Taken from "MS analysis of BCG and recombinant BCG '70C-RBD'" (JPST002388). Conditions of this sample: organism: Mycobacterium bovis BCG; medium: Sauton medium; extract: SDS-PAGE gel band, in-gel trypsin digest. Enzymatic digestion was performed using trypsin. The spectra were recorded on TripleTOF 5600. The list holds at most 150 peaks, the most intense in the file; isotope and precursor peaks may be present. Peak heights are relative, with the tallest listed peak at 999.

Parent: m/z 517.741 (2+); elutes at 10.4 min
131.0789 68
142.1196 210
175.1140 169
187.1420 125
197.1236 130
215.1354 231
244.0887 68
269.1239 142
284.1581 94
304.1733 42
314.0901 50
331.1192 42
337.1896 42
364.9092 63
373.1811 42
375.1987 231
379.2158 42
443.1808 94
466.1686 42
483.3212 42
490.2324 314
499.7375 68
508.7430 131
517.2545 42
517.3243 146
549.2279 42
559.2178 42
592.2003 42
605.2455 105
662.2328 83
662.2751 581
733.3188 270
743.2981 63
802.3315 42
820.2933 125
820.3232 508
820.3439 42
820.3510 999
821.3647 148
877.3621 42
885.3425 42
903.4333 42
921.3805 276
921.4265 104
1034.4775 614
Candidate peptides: {"LTSAGDDAER": "99%"}
Matched intensity: 44%
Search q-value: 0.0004
Neutral mass: 1033.467 Da
Order taken from the database: A8-R10
Annotation: a2 at 187.1420, b2 at 215.1354, b3-H2O at 284.1581, y3 at 375.1987, y4 at 490.2324, parent-H2O(2+) at 508.7430, y5 at 605.2455, y6 at 662.2751, y7 at 733.3188, y8-H2O at 802.3315, y8 at 820.3439, y9 at 921.3805, parent at 1034.4775